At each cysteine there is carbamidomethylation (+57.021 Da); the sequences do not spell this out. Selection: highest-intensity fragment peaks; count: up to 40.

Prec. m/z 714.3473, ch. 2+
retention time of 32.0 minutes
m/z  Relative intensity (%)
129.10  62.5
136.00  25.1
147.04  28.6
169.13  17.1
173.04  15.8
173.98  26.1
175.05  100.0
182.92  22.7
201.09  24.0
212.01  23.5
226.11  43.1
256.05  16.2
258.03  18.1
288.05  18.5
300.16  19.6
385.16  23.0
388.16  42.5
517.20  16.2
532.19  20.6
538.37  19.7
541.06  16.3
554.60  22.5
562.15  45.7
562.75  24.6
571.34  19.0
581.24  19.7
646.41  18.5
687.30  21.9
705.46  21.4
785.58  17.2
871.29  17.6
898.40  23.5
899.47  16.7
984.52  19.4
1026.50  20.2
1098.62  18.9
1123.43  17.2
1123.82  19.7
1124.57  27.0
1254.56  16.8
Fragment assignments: 175.05: y1 +R | 532.19: y4 +PME | 1254.56: y10 | 173.98: b1 +(ac)-M | 288.05: b2 +N | 385.16: b3 +P | 1124.57: b9 | 562.75: b9^2 | 898.40: y7-NH3 | 1026.50: y8-NH3 | 1123.43: y9-NH3 | 705.46: precursor-H2O^2 | 899.47: y7-NH3 13C
Likeliest peptide: (ac)-MNPQIRNPMER [firm]
Formula: C58H98N20O18S2 | Error: -0.6 ppm | Explained intensity: 35% | Bond coverage: 6 of 10 | Neutral mass: 1426.680 Da | Residues whose order the peaks leave open: Q4-N7, P8-M9

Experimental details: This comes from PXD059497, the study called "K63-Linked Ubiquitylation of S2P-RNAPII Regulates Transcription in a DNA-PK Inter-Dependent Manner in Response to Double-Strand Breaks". The sample derives from Homo sapiens. The digesting enzyme was trypsin. Instrument and fragmentation method: Orbitrap Fusion Lumos, HCD. Fragment m/z values are accurate only to about 0.5.